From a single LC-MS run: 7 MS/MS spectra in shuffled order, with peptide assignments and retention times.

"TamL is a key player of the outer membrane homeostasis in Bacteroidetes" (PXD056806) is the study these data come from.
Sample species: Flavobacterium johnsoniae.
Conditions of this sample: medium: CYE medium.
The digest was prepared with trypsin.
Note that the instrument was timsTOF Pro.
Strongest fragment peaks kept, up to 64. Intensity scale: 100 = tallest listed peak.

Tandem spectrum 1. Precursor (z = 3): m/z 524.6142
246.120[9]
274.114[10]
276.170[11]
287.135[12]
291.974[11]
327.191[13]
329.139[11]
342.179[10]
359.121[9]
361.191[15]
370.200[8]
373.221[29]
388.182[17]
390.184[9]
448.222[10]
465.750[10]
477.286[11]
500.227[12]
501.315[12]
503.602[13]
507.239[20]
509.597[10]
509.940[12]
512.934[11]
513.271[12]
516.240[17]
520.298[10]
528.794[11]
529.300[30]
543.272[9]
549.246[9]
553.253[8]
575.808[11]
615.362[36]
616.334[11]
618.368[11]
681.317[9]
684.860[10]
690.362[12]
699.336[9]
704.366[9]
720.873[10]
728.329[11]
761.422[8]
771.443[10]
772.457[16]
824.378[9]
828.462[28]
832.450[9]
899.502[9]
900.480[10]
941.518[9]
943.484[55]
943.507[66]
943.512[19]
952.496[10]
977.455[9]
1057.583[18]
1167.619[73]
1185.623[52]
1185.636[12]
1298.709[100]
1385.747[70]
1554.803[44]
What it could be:
1. WSIELN(deam)GGVNKPTR - high, 99%
Peak labels:
| m/z | ion |
|---|---|
| 246.120 | a2 |
| 274.114 | b2 |
| 276.170 | y2 |
| 373.221 | y3 |
| 501.315 | y4 |
| 516.240 | b4 |
| 528.794 | y10^2+ |
| 615.362 | y5 |
| 684.860 | y13-17^2+ |
| 690.362 | b13-18^2+ |
| 771.443 | y7 |
| 828.462 | y8 |
| 943.507 | y9 |
| 1167.619 | y11-18 |
| 1185.623 | y11 |
| 1298.709 | y12 |
| 1385.747 | y13 |
Eluted at 54.7 min

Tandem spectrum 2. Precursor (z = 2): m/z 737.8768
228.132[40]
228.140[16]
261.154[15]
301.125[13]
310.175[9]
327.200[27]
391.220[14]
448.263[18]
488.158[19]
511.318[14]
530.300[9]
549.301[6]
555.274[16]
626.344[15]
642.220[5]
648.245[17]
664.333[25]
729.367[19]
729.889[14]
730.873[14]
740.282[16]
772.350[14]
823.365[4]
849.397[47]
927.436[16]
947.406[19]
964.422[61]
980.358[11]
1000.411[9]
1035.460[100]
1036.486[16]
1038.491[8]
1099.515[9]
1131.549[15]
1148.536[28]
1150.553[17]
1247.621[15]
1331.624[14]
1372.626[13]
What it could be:
1. LNVIAN(deam)GEDTSVNK - high, 99%
Peak labels:
| m/z | ion |
|---|---|
| 228.132 | b2 |
| 261.154 | y2 |
| 310.175 | b3-17 |
| 327.200 | b3 |
| 511.318 | b5 |
| 530.300 | y5-18 |
| 626.344 | b6 |
| 729.367 | precursor-17^2+ |
| 849.397 | y8 |
| 927.436 | b9 |
| 947.406 | y9-17 |
| 964.422 | y9 |
| 1035.460 | y10 |
| 1148.536 | y11 |
| 1247.621 | y12 |
Eluted at 38.2 min

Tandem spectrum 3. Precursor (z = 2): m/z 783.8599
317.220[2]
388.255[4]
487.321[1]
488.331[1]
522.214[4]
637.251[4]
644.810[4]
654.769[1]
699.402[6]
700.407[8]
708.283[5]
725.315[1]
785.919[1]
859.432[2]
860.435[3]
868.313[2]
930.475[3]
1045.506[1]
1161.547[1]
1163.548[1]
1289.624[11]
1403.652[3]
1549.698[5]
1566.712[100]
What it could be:
1. YDKDDAC(cam)PDVAGLK - high, 99%
Peak labels:
| m/z | ion |
|---|---|
| 317.220 | y3 |
| 388.255 | y4 |
| 487.321 | y5 |
| 522.214 | b4 |
| 637.251 | b5 |
| 644.810 | y12^2+ |
| 699.402 | y7 |
| 708.283 | b6 |
| 859.432 | y8 |
| 868.313 | b7 |
| 930.475 | y9 |
| 1045.506 | y10 |
| 1403.652 | y13 |
| 1566.712 | precursor |
Eluted at 47.1 min

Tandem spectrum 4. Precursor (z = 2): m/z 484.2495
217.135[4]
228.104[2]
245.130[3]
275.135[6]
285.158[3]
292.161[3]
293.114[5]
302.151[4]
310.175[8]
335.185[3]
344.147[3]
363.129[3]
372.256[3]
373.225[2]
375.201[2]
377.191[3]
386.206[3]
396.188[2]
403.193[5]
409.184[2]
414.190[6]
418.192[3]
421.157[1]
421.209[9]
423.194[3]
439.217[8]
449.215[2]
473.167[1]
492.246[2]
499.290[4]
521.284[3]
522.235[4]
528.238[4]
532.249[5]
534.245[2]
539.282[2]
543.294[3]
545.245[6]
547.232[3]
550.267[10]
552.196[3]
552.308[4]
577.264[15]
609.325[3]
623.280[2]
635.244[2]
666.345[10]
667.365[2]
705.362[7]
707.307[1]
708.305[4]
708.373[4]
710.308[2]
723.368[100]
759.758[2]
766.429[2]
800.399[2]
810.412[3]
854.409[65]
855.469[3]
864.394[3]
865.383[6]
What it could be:
1. LMGGGLEYK - high, 99%
Peak labels:
| m/z | ion |
|---|---|
| 217.135 | a2 |
| 245.130 | b2 |
| 285.158 | int GGGL |
| 293.114 | int EY |
| 302.151 | b3 |
| 310.175 | y2 |
| 421.209 | y3-18 |
| 439.217 | y3 |
| 552.308 | y4 |
| 609.325 | y5 |
| 666.345 | y6 |
| 705.362 | y7-18 |
| 723.368 | y7 |
| 854.409 | y8 |
Eluted at 35.3 min

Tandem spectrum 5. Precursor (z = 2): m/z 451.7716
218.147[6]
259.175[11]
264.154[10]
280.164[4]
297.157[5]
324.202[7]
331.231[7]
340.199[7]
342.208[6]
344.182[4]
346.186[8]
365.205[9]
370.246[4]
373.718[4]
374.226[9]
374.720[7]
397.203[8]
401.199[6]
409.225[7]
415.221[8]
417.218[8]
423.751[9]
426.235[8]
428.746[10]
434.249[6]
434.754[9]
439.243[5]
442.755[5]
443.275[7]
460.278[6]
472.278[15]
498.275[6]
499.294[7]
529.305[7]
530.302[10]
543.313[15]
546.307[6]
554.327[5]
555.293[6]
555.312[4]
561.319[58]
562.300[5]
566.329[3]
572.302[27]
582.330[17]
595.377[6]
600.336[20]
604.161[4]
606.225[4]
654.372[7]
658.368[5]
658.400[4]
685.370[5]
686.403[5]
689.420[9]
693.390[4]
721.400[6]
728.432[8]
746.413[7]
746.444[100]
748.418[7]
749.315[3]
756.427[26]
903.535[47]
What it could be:
1. GVGKTELAK - high, 99%
Peak labels:
| m/z | ion |
|---|---|
| 218.147 | y2 |
| 324.202 | b4-18 |
| 331.231 | y3 |
| 342.208 | b4 |
| 344.182 | int TEL |
| 365.205 | y7-17^2+ |
| 373.718 | y7^2+ |
| 426.235 | b5-17 |
| 442.755 | precursor-18^2+ |
| 460.278 | y4 |
| 543.313 | y5-18 |
| 561.319 | y5 |
| 572.302 | b6 |
| 689.420 | y6 |
| 728.432 | y7-18 |
| 746.444 | y7 |
| 756.427 | b8 |
Eluted at 7.9 min

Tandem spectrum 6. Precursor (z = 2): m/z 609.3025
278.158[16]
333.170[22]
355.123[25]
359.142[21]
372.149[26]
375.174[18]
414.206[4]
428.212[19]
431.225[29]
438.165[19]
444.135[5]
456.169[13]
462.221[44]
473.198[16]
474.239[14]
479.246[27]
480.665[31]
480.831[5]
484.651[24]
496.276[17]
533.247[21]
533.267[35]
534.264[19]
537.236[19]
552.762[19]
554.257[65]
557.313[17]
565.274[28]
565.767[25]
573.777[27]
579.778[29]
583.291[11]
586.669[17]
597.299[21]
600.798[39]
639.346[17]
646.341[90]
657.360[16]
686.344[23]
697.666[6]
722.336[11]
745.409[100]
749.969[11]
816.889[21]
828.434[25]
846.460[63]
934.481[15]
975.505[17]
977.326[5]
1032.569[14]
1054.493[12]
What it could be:
1. AN(deam)GQTVLAEGEK - fairly high, 95%
Peak labels:
| m/z | ion |
|---|---|
| 355.123 | b4-17 |
| 372.149 | b4 |
| 456.169 | b5-17 |
| 462.221 | y4 |
| 473.198 | b5 |
| 479.246 | y9-17^2+ |
| 533.247 | y5 |
| 554.257 | b6-18 |
| 565.274 | y11-17^2+ |
| 573.777 | y11^2+ |
| 600.798 | precursor-17^2+ |
| 646.341 | y6 |
| 745.409 | y7 |
| 828.434 | y8-18 |
| 846.460 | y8 |
Eluted at 21.2 min

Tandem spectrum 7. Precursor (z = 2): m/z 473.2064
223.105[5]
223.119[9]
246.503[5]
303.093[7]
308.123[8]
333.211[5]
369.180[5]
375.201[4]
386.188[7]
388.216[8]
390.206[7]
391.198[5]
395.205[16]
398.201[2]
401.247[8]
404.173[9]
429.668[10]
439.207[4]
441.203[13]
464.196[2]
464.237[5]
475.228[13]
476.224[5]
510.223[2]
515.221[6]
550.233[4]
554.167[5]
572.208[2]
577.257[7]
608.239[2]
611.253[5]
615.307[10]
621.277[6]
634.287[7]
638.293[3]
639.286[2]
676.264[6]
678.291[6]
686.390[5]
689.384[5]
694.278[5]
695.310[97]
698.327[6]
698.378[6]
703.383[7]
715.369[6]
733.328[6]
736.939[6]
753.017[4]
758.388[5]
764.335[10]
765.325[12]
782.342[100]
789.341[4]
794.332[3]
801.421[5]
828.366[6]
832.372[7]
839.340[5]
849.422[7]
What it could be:
1. YSGYRDNA - high, 98%
Peak labels:
| m/z | ion |
|---|---|
| 223.105 | a2 |
| 308.123 | b3 |
| 464.196 | precursor-18^2+ |
| 475.228 | y4 |
| 638.293 | y5 |
| 678.291 | y6-17 |
| 695.310 | y6 |
| 764.335 | y7-18 |
| 765.325 | y7-17 |
| 782.342 | y7 |
| 839.340 | b7-17 |
Eluted at 8.4 min